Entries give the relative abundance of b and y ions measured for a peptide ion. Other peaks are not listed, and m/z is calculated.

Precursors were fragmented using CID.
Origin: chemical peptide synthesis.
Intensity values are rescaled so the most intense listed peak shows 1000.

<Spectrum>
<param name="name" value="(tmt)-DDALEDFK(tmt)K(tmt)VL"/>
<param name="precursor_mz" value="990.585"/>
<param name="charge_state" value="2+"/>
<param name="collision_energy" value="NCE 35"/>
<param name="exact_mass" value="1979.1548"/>
<msms>
<p mz="345.197" intensity="110" label="b1+"/>
<p mz="460.224" intensity="350" label="b2+"/>
<p mz="531.261" intensity="130" label="b3+"/>
<p mz="546.881" intensity="370" label="y5++"/>
<p mz="588.428" intensity="90" label="y3+"/>
<p mz="604.394" intensity="100" label="y6++"/>
<p mz="644.345" intensity="160" label="b4+"/>
<p mz="668.916" intensity="70" label="y7++"/>
<p mz="696.874" intensity="50" label="b8++"/>
<p mz="725.458" intensity="60" label="y8++"/>
<p mz="760.976" intensity="520" label="y9++"/>
<p mz="773.388" intensity="190" label="b5+"/>
<p mz="818.490" intensity="450" label="y10++"/>
<p mz="875.503" intensity="1000" label="b9++"/>
<p mz="888.415" intensity="910" label="b6+"/>
<p mz="925.037" intensity="1000" label="b10++"/>
<p mz="945.686" intensity="120" label="y4+"/>
<p mz="1035.483" intensity="60" label="b7+"/>
<p mz="1092.755" intensity="860" label="y5+"/>
<p mz="1207.781" intensity="230" label="y6+"/>
<p mz="1336.824" intensity="130" label="y7+"/>
<p mz="1392.741" intensity="70" label="b8+"/>
<p mz="1449.908" intensity="70" label="y8+"/>
<p mz="1520.945" intensity="250" label="y9+"/>
<p mz="1635.972" intensity="90" label="y10+"/>
</msms>
</Spectrum>

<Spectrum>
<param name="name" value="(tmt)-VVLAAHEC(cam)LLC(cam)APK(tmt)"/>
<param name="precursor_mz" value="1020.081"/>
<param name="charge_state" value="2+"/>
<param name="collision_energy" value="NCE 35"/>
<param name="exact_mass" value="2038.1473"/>
<msms>
<p mz="329.239" intensity="200" label="b1+"/>
<p mz="376.276" intensity="200" label="y1+"/>
<p mz="428.307" intensity="420" label="b2+"/>
<p mz="473.328" intensity="1000" label="y2+"/>
<p mz="475.287" intensity="40" label="b7++"/>
<p mz="541.391" intensity="620" label="b3+"/>
<p mz="544.366" intensity="300" label="y3+"/>
<p mz="545.801" intensity="30" label="y7++"/>
<p mz="555.302" intensity="40" label="b8++"/>
<p mz="611.844" intensity="110" label="b9++"/>
<p mz="612.428" intensity="760" label="b4+"/>
<p mz="668.386" intensity="40" label="b10++"/>
<p mz="678.852" intensity="30" label="y9++"/>
<p mz="683.465" intensity="660" label="b5+"/>
<p mz="704.396" intensity="440" label="y4+"/>
<p mz="714.370" intensity="50" label="y10++"/>
<p mz="748.402" intensity="50" label="b11++"/>
<p mz="783.920" intensity="20" label="b12++"/>
<p mz="806.431" intensity="90" label="y12++"/>
<p mz="817.480" intensity="340" label="y5+"/>
<p mz="820.524" intensity="250" label="b6+"/>
<p mz="832.447" intensity="20" label="b13++"/>
<p mz="855.965" intensity="210" label="y13++"/>
<p mz="930.564" intensity="150" label="y6+"/>
<p mz="949.567" intensity="410" label="b7+"/>
<p mz="1090.595" intensity="500" label="y7+"/>
<p mz="1109.598" intensity="140" label="b8+"/>
<p mz="1219.638" intensity="440" label="y8+"/>
<p mz="1222.682" intensity="300" label="b9+"/>
<p mz="1335.766" intensity="370" label="b10+"/>
<p mz="1356.697" intensity="640" label="y9+"/>
<p mz="1427.734" intensity="400" label="y10+"/>
<p mz="1495.796" intensity="240" label="b11+"/>
<p mz="1498.771" intensity="330" label="y11+"/>
<p mz="1566.833" intensity="420" label="b12+"/>
<p mz="1611.855" intensity="130" label="y12+"/>
<p mz="1663.886" intensity="10" label="b13+"/>
<p mz="1710.923" intensity="120" label="y13+"/>
</msms>
</Spectrum>

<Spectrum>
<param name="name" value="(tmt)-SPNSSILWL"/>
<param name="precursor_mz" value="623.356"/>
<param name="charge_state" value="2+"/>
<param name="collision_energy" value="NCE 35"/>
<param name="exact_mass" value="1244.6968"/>
<msms>
<p mz="318.181" intensity="267" label="y2+"/>
<p mz="431.265" intensity="133" label="y3+"/>
<p mz="544.349" intensity="67" label="y4+"/>
<p mz="815.446" intensity="300" label="b6+"/>
<p mz="928.530" intensity="1000" label="b7+"/>
<p mz="929.509" intensity="367" label="y8+"/>
</msms>
</Spectrum>

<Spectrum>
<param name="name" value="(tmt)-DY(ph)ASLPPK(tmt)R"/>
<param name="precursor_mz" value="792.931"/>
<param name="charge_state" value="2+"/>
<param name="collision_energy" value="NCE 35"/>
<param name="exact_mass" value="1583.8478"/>
<msms>
<p mz="345.197" intensity="100" label="b1+"/>
<p mz="363.745" intensity="40" label="y4++"/>
<p mz="532.377" intensity="20" label="y2+"/>
<p mz="588.227" intensity="50" label="b2+"/>
<p mz="620.836" intensity="100" label="y8++"/>
<p mz="629.430" intensity="70" label="y3+"/>
<p mz="659.264" intensity="70" label="b3+"/>
<p mz="705.875" intensity="70" label="b8++"/>
<p mz="726.482" intensity="1000" label="y4+"/>
<p mz="746.296" intensity="110" label="b4+"/>
<p mz="839.566" intensity="70" label="y5+"/>
<p mz="859.380" intensity="290" label="b5+"/>
<p mz="926.598" intensity="60" label="y6+"/>
<p mz="956.433" intensity="20" label="b6+"/>
<p mz="997.636" intensity="40" label="y7+"/>
<p mz="1240.665" intensity="70" label="y8+"/>
<p mz="1410.743" intensity="60" label="b8+"/>
</msms>
</Spectrum>

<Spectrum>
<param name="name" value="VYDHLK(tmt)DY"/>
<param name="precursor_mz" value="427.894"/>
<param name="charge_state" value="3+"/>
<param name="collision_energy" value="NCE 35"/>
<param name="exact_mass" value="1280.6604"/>
<msms>
<p mz="182.081" intensity="30" label="y1+"/>
<p mz="263.139" intensity="50" label="b2+"/>
<p mz="297.108" intensity="60" label="y2+"/>
<p mz="314.658" intensity="40" label="b5++"/>
<p mz="378.166" intensity="30" label="b3+"/>
<p mz="384.229" intensity="160" label="y4++"/>
<p mz="452.758" intensity="40" label="y5++"/>
<p mz="493.287" intensity="120" label="b6++"/>
<p mz="510.272" intensity="830" label="y6++"/>
<p mz="515.225" intensity="10" label="b4+"/>
<p mz="550.801" intensity="280" label="b7++"/>
<p mz="591.803" intensity="1000" label="y7++"/>
<p mz="654.366" intensity="20" label="y3+"/>
<p mz="767.450" intensity="20" label="y4+"/>
</msms>
</Spectrum>

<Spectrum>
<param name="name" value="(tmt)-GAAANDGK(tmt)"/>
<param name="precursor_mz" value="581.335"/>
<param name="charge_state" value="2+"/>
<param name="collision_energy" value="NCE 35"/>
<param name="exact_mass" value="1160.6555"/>
<msms>
<p mz="287.192" intensity="60" label="b1+"/>
<p mz="358.229" intensity="120" label="b2+"/>
<p mz="376.276" intensity="80" label="y1+"/>
<p mz="429.266" intensity="110" label="b3+"/>
<p mz="433.297" intensity="1000" label="y2+"/>
<p mz="438.243" intensity="20" label="y7++"/>
<p mz="500.303" intensity="100" label="b4+"/>
<p mz="548.324" intensity="320" label="y3+"/>
<p mz="614.346" intensity="110" label="b5+"/>
<p mz="662.367" intensity="120" label="y4+"/>
<p mz="729.373" intensity="900" label="b6+"/>
<p mz="733.404" intensity="110" label="y5+"/>
<p mz="786.394" intensity="50" label="b7+"/>
<p mz="804.441" intensity="120" label="y6+"/>
<p mz="875.478" intensity="60" label="y7+"/>
</msms>
</Spectrum>

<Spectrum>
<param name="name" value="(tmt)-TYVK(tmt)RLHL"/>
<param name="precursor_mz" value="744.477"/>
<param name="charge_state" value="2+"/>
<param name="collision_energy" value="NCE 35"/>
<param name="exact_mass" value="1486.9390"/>
<msms>
<p mz="269.161" intensity="20" label="y2+"/>
<p mz="331.218" intensity="30" label="b1+"/>
<p mz="382.245" intensity="10" label="y3+"/>
<p mz="494.281" intensity="30" label="b2+"/>
<p mz="497.840" intensity="10" label="y6++"/>
<p mz="538.346" intensity="30" label="y4+"/>
<p mz="553.858" intensity="170" label="b5++"/>
<p mz="579.371" intensity="100" label="y7++"/>
<p mz="593.350" intensity="40" label="b3+"/>
<p mz="610.400" intensity="130" label="b6++"/>
<p mz="678.929" intensity="1000" label="b7++"/>
<p mz="895.604" intensity="40" label="y5+"/>
<p mz="950.608" intensity="20" label="b4+"/>
<p mz="994.672" intensity="30" label="y6+"/>
<p mz="1106.709" intensity="10" label="b5+"/>
<p mz="1157.736" intensity="60" label="y7+"/>
<p mz="1219.793" intensity="20" label="b6+"/>
</msms>
</Spectrum>